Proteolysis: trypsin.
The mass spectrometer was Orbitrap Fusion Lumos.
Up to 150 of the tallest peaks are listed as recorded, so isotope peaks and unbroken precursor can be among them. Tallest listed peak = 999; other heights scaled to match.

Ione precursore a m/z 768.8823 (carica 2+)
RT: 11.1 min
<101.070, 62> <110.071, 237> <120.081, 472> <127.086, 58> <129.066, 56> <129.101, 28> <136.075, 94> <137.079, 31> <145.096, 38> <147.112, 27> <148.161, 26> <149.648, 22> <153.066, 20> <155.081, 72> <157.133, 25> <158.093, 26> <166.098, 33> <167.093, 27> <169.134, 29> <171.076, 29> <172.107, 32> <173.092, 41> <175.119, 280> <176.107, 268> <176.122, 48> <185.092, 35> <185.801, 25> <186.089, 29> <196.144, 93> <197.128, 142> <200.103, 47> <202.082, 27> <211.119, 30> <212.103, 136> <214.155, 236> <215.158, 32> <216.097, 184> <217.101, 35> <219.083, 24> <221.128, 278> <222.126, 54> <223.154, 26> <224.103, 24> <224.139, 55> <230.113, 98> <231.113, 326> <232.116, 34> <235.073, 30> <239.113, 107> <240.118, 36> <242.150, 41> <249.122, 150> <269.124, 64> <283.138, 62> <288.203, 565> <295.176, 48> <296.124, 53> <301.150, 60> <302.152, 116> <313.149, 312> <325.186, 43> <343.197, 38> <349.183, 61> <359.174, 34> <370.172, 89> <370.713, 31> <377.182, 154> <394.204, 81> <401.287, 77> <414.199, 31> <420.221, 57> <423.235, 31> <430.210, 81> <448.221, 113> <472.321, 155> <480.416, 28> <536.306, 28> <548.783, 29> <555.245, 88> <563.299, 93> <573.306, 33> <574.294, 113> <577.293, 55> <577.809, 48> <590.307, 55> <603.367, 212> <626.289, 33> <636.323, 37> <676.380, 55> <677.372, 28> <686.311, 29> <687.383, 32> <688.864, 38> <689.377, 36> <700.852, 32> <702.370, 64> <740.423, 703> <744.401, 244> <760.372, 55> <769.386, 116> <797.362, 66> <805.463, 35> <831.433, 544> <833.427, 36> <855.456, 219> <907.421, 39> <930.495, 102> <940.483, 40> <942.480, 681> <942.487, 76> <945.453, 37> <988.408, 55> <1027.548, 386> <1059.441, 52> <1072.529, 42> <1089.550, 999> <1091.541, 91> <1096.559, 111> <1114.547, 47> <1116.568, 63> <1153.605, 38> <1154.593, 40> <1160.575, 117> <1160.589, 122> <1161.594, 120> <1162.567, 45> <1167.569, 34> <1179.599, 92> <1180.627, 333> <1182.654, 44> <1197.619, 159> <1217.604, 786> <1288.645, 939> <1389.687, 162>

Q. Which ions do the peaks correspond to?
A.
101.070	int. AG-28
110.071	imm H
120.081	imm F
129.066	int. AG
145.096	int. TA-28
155.081	int. TA-18
158.093	y1-17
173.092	int. TA
175.119	y1
176.122	y1+i
200.103	int. AGA
212.103	int. TAG-18
221.128	a2
230.113	int. TAG
231.113	b2-18
232.116	b2-18+i
249.122	b2
288.203	y2
301.150	int. TAGA
302.152	b3-18
359.174	b4-18
377.182	b4
401.287	y3
420.221	a5
430.210	b5-18
448.221	b5
472.321	y4
603.367	y5
636.323	y12-17^2
740.423	y6
760.372	precursor-17^2
855.456	y7
942.480	y8
1072.529	y9-17
1089.550	y9
1160.589	y10
1161.594	y10+i
1217.604	y11
1288.645	y12
1389.687	y13

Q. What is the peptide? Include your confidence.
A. {"FTAGAFSDHMALLR": "confident"}

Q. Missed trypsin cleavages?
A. No, none.

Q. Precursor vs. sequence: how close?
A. We calculate m/z 768.8850, so the error is -3.5 ppm.